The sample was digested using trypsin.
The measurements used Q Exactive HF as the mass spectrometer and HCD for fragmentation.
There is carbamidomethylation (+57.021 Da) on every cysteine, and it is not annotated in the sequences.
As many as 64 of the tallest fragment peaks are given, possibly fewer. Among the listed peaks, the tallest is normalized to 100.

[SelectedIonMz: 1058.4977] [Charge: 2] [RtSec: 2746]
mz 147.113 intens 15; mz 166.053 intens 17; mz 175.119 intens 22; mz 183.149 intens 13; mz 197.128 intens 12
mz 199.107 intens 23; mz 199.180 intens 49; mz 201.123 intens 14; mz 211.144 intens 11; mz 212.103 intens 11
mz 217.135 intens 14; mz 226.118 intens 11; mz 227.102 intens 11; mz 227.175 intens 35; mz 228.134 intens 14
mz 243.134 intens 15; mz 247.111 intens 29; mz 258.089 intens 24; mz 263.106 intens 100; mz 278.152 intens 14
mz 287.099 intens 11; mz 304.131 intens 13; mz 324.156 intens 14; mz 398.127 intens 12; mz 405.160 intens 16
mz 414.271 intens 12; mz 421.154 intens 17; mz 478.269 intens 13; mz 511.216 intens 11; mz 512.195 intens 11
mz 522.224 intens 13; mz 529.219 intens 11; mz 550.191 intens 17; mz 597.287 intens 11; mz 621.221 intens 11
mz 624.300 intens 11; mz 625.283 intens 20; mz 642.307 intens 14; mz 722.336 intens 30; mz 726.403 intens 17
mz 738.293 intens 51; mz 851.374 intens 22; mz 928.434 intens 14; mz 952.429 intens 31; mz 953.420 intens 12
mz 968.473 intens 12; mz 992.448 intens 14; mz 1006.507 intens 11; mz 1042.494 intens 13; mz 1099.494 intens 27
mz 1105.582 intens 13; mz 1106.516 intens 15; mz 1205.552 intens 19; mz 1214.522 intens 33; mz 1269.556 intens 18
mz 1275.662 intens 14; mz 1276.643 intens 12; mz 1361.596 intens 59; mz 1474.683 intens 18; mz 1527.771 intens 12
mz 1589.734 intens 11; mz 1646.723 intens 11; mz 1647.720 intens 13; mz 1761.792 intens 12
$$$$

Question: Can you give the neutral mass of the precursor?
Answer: Subtract 1.00728 from the m/z and multiply the result by 2: 2114.981 Da.

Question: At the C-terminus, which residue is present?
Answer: Lysine, symbol K.

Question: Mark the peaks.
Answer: y1+ (147.11); a2+ (199.18); b2+ (227.18); y2+ (278.15); internal NGD (287.10); internal FDFT (511.22); y4+ (522.22); b6-H2O+ (624.30); b6-NH3+ (625.28); b6+ (642.31); y6+ (738.29); y7+ (851.37); y8+ (952.43); y9+ (1099.49); y10+ (1214.52); y11+ (1361.60); y12+ (1474.68); y14+ (1646.72); y14+ iso1 (1647.72)

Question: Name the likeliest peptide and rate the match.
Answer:
#1 ILENGDIFDFTISEEDMK (99%)

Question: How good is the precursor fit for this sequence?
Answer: The m/z calculates to 1058.4932, so the error is +4.3 ppm.

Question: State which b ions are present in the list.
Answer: b2 and b6.

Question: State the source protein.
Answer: NADP-dependent oxidoreductase domain-containing protein (pdam_00002423, A0A3M6USI7, Pocillopora damicornis), residues 271 to 288 (shared; other genes: 1).

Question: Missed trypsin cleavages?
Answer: Missed sites: 0.